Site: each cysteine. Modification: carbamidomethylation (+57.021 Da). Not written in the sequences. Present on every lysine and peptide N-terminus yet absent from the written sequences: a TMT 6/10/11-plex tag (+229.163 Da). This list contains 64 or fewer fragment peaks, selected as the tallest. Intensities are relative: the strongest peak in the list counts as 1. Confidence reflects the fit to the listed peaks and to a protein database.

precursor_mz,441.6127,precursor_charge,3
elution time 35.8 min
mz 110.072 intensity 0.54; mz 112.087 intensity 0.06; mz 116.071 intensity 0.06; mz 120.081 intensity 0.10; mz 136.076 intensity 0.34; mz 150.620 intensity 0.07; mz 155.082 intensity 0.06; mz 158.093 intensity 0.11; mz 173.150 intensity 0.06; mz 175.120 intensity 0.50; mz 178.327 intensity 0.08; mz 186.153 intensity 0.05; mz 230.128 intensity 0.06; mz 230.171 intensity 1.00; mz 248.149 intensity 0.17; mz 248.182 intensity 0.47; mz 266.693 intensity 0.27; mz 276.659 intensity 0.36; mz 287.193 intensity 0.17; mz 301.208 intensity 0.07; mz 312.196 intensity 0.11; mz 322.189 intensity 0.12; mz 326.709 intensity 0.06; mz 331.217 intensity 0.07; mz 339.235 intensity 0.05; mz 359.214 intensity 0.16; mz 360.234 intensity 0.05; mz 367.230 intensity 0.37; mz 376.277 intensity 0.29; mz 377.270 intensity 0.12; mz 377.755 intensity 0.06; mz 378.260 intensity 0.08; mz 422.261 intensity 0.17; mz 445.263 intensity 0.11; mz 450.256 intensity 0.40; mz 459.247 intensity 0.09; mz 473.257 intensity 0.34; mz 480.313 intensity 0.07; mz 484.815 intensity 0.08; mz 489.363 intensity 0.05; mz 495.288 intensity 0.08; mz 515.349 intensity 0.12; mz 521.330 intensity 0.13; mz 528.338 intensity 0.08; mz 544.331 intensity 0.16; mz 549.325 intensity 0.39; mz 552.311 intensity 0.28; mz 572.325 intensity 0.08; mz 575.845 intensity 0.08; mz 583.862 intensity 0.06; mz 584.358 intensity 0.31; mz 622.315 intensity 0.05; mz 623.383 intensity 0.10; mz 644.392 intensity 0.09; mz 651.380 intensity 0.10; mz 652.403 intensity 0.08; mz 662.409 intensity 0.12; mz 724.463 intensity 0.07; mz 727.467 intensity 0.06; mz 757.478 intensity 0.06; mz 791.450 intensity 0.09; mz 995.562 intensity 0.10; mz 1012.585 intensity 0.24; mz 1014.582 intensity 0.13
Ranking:
* GYVIEKR: 50%
* GYVLEKR: 50%
Precursor neutral mass: 1321.816 Da
Fragment assignments (first sequence): 175.120 (y1) | 266.693 (y2^2) | 331.217 (y3^2) | 287.193 (b1) | 450.256 (b2) | 549.325 (b3) | 662.409 (b4) | 791.450 (b5) | 158.093 (y1-17) | 515.349 (y2-17) | 757.478 (y4-17) | 422.261 (a2) | 521.330 (a3) | 112.087 (immonium R-17) | 136.076 (immonium Y) | 230.171 (whole tag)

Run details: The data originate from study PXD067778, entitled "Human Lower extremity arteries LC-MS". Organism of origin: Homo sapiens. Lower extremity artery tissue from amputations; proteins digested and TMT6-labelled, pooled, analysed by LC-MS/MS on a TripleTOF 5600 with a 95 min gradient, two repeat injections. Experimental condition: material: lower extremity artery. For digestion, trypsin was used. Fragmentation was carried out by HCD, with TripleTOF 5600 as the instrument.